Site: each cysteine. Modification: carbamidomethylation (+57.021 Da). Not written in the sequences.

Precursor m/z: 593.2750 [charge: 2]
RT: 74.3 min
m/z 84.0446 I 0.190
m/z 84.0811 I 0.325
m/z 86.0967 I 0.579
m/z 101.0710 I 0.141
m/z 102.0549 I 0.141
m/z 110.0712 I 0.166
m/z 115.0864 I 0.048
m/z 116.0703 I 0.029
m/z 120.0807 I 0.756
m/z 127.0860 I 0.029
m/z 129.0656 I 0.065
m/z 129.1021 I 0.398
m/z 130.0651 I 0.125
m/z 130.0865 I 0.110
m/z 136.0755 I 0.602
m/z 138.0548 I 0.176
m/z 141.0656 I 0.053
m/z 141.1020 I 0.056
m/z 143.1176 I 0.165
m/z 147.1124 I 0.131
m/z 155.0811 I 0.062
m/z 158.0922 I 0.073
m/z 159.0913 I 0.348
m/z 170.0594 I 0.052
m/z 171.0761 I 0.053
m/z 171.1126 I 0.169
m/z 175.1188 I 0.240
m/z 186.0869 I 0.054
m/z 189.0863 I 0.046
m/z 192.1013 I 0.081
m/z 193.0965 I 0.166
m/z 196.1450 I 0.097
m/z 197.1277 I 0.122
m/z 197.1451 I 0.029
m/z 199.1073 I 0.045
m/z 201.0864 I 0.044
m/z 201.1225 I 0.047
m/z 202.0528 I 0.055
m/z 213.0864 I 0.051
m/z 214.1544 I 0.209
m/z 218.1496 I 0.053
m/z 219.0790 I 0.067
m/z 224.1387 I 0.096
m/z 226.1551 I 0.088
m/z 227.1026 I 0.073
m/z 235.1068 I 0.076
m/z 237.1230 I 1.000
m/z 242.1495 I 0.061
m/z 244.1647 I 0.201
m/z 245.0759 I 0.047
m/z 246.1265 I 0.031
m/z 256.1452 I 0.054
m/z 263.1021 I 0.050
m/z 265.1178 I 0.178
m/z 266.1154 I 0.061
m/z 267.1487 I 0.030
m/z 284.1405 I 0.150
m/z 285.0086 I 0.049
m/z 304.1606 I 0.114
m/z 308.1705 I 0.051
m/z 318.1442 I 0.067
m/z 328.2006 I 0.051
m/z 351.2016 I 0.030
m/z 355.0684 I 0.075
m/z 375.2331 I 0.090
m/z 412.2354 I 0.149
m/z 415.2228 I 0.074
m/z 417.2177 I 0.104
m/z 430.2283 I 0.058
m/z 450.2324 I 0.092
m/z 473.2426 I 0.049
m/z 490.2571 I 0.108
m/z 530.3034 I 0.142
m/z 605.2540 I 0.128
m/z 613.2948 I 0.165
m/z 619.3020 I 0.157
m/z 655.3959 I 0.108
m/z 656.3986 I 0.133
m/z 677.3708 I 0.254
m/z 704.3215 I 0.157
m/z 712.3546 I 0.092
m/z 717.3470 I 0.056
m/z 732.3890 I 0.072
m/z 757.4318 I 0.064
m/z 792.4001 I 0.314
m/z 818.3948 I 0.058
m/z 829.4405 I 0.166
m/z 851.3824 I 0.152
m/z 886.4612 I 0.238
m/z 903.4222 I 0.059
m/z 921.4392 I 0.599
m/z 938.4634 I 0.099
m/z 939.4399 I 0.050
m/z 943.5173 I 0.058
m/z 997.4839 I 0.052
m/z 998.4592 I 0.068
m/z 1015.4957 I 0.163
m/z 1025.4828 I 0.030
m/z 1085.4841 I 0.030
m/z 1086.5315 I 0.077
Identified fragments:
ion	m/z
y1 +R	175.1188
y3 +QN	417.2177
y4 +I	530.3034
y5 +F	677.3708
y6 +D	792.4001
y7 +E	921.4392
b2 +TY	265.1178
y1-NH3	158.0922
y7-H2O	903.4222
a2	237.1230
Imm-E-H2O	84.0446
Imm-L/I	86.0967
Imm-Q	101.0710
Imm-E	102.0549
Imm-F	120.0807
Imm-Y	136.0755
Top hit: TYEDFIQNR
P(correct): 90%
Could also be: none
Molecular formula: C52H76N14O18
Monoisotopic mass: 1184.5462 Da
Intensity explained: 40%
Bonds covered: 6 of 8
Neutral mass: 1184.535 Da
Stretches of unproven order: T1-Y2, Q7-N8

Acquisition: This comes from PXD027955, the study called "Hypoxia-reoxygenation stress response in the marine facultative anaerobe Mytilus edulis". The sample under study is from Mytilus edulis. The sample: material: digestive gland mitochondria; extract: phosphoprotein enrichment; treatment: hypoxia-reoxygenation (10 min anoxia, 15 min reoxygenation). Protease for the digest: trypsin. MS used: Q Exactive.